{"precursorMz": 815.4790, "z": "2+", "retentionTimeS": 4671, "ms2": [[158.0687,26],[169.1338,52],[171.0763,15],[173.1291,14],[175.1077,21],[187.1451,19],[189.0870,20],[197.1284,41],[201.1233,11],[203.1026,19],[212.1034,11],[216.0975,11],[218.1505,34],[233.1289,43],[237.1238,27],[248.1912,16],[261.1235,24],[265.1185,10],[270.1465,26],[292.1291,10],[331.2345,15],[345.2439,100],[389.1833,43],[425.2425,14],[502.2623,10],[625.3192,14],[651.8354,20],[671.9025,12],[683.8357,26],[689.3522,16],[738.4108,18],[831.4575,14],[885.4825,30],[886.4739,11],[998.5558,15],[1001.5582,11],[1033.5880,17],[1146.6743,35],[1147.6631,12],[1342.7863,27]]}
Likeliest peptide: TSVPVLDAELFIPPK[+4.0251] (confidence 85%); something else (confidence 15%)
Modified residues: a SILAC label on K15; Molecular formula: C77H120[2H]4N16O22; Error: +6.6 ppm; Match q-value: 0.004; Taxon: Homo sapiens; Measured neutral mass: 1628.943 Da; Order not fixed by the main ion series: T1-S2, P4-V5, D7-I12, P14-K15
What each peak is: y3 at 345.2439; y10 at 1146.6743; y12 at 1342.7863; b3-18 at 270.1465; b2 at 189.0870; y9 at 1033.5880; y2 at 248.1912; b2-18 at 171.0763; internal-PVLDAE at 625.3192; internal-PVLD at 425.2425; y12(2+) at 671.9025

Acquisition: Sample from Homo sapiens. Experimental condition: strain: HAP1; material: cells; dose: 5 µM; time: 4 hours; extract: diGly (ubiquitin remnant) peptide enrichment. For digestion, trypsin was used. Fragmentation was carried out by HCD, with Q Exactive Plus as the instrument.